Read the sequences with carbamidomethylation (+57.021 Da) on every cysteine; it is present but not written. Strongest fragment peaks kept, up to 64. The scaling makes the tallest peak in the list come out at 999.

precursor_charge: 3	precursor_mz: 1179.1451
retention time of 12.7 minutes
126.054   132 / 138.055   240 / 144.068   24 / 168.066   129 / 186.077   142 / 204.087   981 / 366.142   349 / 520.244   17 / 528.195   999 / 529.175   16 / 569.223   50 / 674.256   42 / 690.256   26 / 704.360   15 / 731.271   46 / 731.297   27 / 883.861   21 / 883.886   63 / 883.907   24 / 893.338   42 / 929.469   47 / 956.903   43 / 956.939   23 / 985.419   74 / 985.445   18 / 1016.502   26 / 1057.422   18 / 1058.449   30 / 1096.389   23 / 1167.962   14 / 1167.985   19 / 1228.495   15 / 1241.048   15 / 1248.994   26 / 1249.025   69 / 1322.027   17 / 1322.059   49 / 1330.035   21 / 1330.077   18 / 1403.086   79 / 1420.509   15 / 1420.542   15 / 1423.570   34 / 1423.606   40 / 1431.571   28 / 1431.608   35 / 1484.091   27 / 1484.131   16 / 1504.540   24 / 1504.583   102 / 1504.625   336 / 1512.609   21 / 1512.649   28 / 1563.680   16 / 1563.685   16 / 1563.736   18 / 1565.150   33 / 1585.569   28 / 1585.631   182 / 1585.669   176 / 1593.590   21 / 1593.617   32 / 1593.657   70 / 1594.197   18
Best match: DGNCTSPQALCNAR, glycosylated (about 1972 Da of glycan, composition uncertain)
Confidence: 0.90
Alternatives: n/a
Neutral mass: 3534.413 Da
Fragment matches: 138.055 = ox HexNAc fragment, 144.068 = ox HexNAc fragment, 168.066 = ox HexNAc-2H2O, 186.077 = ox HexNAc-H2O, 204.087 = ox HexNAc, 366.142 = ox HexHexNAc, 528.195 = ox Hex2HexNAc, 704.360 = y6, 883.886 = Y1 2+, 929.469 = y8, 956.903 = Y1+Fuc 2+, 985.419 = Y2 2+, 1016.502 = y9, 1058.449 = Y2+Fuc 2+, 1228.495 = Y5 2+, 1431.608 = y13-NH3, 1563.680 = Y0

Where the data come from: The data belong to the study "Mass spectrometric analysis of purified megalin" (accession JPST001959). Species of origin: Rattus rattus. Megalin was purified from rat tissue and analysed by mass spectrometry to identify co-purified proteins that may be endogenous ligands. The study consists of a single run of the purified megalin preparation. Conditions of this sample: extract: purified megalin with co-purified proteins. Digested with trypsin. The experiment used TripleTOF 5600 as its mass spectrometer.